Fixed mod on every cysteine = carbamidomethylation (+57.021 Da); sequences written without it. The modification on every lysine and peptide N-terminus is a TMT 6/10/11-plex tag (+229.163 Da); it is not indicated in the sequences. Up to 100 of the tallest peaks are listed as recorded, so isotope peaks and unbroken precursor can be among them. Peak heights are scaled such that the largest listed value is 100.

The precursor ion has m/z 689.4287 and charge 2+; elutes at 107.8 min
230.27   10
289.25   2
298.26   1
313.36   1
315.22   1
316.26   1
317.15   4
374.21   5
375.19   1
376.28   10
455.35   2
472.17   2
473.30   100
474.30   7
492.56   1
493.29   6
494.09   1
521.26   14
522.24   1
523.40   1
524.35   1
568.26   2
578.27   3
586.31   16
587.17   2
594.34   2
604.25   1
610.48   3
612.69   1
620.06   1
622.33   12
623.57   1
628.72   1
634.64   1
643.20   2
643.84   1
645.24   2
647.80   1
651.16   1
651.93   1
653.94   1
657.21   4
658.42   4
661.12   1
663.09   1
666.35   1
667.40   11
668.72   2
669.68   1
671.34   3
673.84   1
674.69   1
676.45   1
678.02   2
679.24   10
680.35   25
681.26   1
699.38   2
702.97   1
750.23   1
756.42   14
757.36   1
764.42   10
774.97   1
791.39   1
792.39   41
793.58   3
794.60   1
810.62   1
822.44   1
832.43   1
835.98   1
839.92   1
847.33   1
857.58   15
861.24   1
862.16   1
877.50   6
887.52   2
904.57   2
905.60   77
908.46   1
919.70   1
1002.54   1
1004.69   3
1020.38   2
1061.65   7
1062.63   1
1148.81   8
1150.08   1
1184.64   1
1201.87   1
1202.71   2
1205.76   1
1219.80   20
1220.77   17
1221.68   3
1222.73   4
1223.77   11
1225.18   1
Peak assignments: y1 +K = 376.28, y2 +P = 473.30, y3 +L = 586.31, y5 +GL = 756.42, y6 +T = 857.58, y7 +F = 1004.69, y8 +G = 1061.65, b1 +S = 317.15, b2 +G = 374.21, b3 +F = 521.26, b4 +T = 622.33, b5 +G = 679.24, b6 +L = 792.39, b7 +L = 905.60, a3 = 493.29, a4 = 594.34, a6 = 764.42, a7 = 877.50, prec-18^2 = 680.35, b2 M+1 = 375.19, y2 M+1 = 474.30, b3 M+1 = 522.24, y3 M+1 = 587.17, y5 M+1 = 757.36, b6 M+1 = 793.58, y8 M+1 = 1062.63
Sequences that fit:
1) SGFTGLLPK	near certain, 99%
Calculated monoisotopic mass: 1376.8433 Da; Protein match: Mannosyltransferase (PAPYR_8194, A0ABQ8UB77); Taxon: Paratrimastix pyriformis; Measured neutral mass: 1376.843 Da; Residues whose order the peaks leave open: none

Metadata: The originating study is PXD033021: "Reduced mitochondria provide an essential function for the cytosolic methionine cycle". The sample under study is from Paratrimastix pyriformis. Digested with trypsin. Setup: Orbitrap Fusion, CID. MS2 resolution: low (0.5 m/z tolerance).